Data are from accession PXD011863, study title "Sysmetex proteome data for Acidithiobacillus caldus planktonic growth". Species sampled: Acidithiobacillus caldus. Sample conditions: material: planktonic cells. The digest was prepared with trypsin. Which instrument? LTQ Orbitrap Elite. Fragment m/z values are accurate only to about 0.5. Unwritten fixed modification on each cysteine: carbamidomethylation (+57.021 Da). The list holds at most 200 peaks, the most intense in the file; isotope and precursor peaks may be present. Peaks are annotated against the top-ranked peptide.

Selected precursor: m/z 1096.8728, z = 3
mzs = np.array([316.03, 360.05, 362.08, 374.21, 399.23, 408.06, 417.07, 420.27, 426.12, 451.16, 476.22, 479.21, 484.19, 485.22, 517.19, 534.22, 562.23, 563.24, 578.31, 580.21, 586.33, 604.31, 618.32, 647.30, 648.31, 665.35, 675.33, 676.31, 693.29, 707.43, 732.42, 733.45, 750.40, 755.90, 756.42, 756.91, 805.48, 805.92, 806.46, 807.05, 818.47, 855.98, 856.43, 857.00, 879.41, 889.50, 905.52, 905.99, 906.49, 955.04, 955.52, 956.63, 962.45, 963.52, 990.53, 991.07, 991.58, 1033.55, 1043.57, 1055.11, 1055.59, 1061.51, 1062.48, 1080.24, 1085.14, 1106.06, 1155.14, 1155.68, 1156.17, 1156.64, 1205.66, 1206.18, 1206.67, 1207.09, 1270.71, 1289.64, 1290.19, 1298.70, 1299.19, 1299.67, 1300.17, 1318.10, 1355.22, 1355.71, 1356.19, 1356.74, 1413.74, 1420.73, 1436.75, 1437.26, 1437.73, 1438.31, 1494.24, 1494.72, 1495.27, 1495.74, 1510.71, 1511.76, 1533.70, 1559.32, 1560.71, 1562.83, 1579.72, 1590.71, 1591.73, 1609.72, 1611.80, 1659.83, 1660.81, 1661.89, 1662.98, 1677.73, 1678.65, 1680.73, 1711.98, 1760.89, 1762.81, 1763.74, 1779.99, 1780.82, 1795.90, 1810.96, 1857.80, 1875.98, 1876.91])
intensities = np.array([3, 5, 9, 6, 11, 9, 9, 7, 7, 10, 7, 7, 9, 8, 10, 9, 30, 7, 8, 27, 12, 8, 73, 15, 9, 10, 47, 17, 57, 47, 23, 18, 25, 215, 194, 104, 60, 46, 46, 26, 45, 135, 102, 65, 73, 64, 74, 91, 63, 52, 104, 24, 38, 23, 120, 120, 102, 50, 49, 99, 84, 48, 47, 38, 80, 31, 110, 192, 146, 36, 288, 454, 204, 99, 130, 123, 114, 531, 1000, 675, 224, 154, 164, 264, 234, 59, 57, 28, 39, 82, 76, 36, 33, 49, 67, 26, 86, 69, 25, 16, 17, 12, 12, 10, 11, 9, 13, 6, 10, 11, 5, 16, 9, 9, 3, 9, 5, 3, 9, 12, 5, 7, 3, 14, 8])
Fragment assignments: y12 (1413.74); y12(2+) (707.43); y13 (1510.71); y13(2+) (755.90); y14(2+) (805.48); y15(2+) (855.98); y16(2+) (905.52); y17(2+) (955.04); y18(2+) (990.53); y19(2+) (1055.11); y21(2+) (1155.14); y22(2+) (1205.66); y24(2+) (1298.70); y25(2+) (1355.22); y26(2+) (1436.75); y27(2+) (1494.24); b5 (580.21); b6 (693.29); b7 (750.40); b8 (879.41); y24-H2O(2+) (1289.64); b5-H2O (562.23); b6-H2O (675.33); b9-H2O (962.45); b10-H2O (1061.51); b5-H2O 13C (563.24); b6-H2O 13C (676.31); b9-H2O 13C (963.52); y13 13C (1511.76)
Candidate: TAEDYLGETVTEAVVTVPAYFNDAQRQ[Deamidated]ATK
Estimated confidence: low
Runners-up: TAEDYLGETVTEAVVTVPAYFNDAQ[Deamidated]RQATK, very low; TAEDYLGETVTEAVVTVPAYFN[Deamidated]DAQRQATK, very low
From protein: Chaperone protein DnaK (dnaK, A0A1E7YMD0); Observed mass: 3287.597 Da